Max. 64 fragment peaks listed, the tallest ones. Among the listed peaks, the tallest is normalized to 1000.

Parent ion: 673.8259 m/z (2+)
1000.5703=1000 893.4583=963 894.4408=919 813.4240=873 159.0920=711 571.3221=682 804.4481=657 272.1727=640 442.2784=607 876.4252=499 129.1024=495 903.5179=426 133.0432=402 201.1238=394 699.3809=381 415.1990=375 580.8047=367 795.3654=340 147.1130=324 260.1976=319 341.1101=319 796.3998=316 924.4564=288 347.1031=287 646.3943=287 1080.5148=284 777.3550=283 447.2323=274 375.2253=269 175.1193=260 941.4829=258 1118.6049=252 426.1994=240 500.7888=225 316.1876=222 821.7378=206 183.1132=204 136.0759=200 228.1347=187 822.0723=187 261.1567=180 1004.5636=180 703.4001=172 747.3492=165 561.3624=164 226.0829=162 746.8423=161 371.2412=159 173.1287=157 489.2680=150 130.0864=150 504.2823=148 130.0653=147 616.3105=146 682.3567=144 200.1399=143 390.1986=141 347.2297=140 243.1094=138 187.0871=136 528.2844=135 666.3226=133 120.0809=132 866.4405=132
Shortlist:
1) [Gln->pyro-Glu]-QNDIPNKFEMK, probability 0.99
Mods: cyclisation to pyroglutamate on the N-terminus | Elemental formula: C59H91N15O19S | Monoisotopic mass: 1345.6336 Da | Precursor error: +2.7 ppm | Intensity explained: 19% | Measured neutral mass: 1345.637 Da | Order not fixed by the main ion series: Q1-N2, K7-M10
Peak annotations: y1 (147.1130), y5 (682.3567), y6 (796.3998), y7 (893.4583), y7²⁺ (447.2323), b2 (226.0829), b3 (341.1101), y1-H2O (129.1024), y1-NH3 (130.0864), y7-NH3 (876.4252), imm F (120.0809)
Looks chimeric with: EVSLHNDVWQNQEAVPR (3+), giving y1 (175.1193), y2 (272.1727), y3 (371.2412), y4 (442.2784), y5 (571.3221), y6 (699.3809), b7 (795.3654), y7 (813.4240), y8 (941.4829), b9 (1080.5148)

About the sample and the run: Sampled organism(s): Cricetulus griseus. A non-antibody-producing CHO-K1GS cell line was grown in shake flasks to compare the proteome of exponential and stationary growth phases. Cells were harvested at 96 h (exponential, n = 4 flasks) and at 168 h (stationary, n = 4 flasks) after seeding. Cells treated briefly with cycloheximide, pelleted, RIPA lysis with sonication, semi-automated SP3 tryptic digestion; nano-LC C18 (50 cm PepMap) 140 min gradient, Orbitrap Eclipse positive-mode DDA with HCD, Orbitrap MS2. Recorded for this sample: strain: CHO-K1GS (non-antibody producing); material: cell pellet; medium: CD FortiCHO with 4 mM L-glutamine; treatment: cycloheximide before harvest; dose: 100 µg/ml for 5 min; time: 96 h (exponential phase). Protein digestion was performed with trypsin. Fragmentation: HCD; instrument: Orbitrap Eclipse.